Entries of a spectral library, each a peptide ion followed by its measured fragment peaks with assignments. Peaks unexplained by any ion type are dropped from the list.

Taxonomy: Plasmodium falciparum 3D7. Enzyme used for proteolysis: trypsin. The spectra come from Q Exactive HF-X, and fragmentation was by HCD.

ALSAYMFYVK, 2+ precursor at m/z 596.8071
pk 84.0817 7 (Imm-K-NH3); pk 86.0973 92 (Imm-L/I)
pk 120.0813 14 (Imm-F); pk 129.1028 16 (y1-H2O)
pk 136.0762 22 (Imm-Y); pk 147.1134 17 (y1)
pk 157.1341 100 (a2); pk 185.1290 38 (b2)
pk 201.1241 5 (int(LS)); pk 246.1824 7 (y2)
pk 254.1513 10 (b3-H2O); pk 272.1612 6 (b3)
pk 311.1389 3 (int(FY)); pk 322.1399 8 (int(SAY))
pk 325.1882 5 (b4-H2O); pk 409.2445 11 (y3)
pk 442.1796 11 (int(YMF)); pk 453.1812 4 (int(SAYM))
pk 556.3146 11 (y4); pk 687.3558 10 (y5)
pk 850.4209 12 (y6); pk 921.4584 8 (y7)
pk 1008.4877 28 (y8)
Conf.: firm

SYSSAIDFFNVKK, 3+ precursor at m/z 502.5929
pk 136.0759 31 (Imm-Y); pk 223.1080 100 (a2)
pk 391.7252 9 (y6^2); pk 488.3171 6 (y4)
pk 635.3903 7 (y5); pk 782.4445 18 (y6)
pk 897.4838 28 (y7); pk 1010.5639 6 (y8)
pk 1081.5931 5 (y9)
Conf.: firm